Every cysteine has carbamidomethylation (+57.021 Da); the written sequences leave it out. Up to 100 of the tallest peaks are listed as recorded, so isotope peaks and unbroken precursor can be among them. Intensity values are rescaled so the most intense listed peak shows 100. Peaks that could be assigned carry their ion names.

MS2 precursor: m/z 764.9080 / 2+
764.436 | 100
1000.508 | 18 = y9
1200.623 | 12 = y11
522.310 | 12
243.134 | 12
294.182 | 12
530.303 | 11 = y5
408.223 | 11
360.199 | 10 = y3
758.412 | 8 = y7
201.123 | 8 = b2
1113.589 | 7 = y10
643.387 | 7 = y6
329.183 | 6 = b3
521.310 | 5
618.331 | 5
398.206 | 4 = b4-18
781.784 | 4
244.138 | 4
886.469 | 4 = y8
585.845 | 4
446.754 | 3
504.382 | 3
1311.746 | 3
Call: SIQSLNQDIGIGQR, very strong, 99%
Mods: none
Molecular formula: C63H109N21O23
Theoretical neutral mass: 1527.8005 Da
Mass error: +0.6 ppm
Intensity explained: 35%
Backbone bonds with an ion: 9 of 13
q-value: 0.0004
From protein: Probable dual-specificity RNA methyltransferase RlmN (rlmN, B1XQH8)
Location: 170-183
Measured neutral mass: 1527.801 Da
Stretches of unproven order: S1-I2, G10-I11, G12-R14

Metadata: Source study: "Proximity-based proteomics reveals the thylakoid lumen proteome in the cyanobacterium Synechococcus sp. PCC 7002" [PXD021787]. The study covers Synechococcus sp. and Picosynechococcus sp. PCC 7002. The sample: strain: PCC 7002; material: cells; medium: A+ medium, 37 °C, continuous light; treatment: biotin-phenol 2.5 mM 30 min then H2O2 10 mM 1 min (APEX2 labelling); extract: streptavidin enrichment of biotinylated proteins, on-bead trypsin digest. Proteolysis was carried out with trypsin. The instrument was Q Exactive HF-X. Processing: isotope clusters collapsed and converted to charge 1; other peaks left as measured.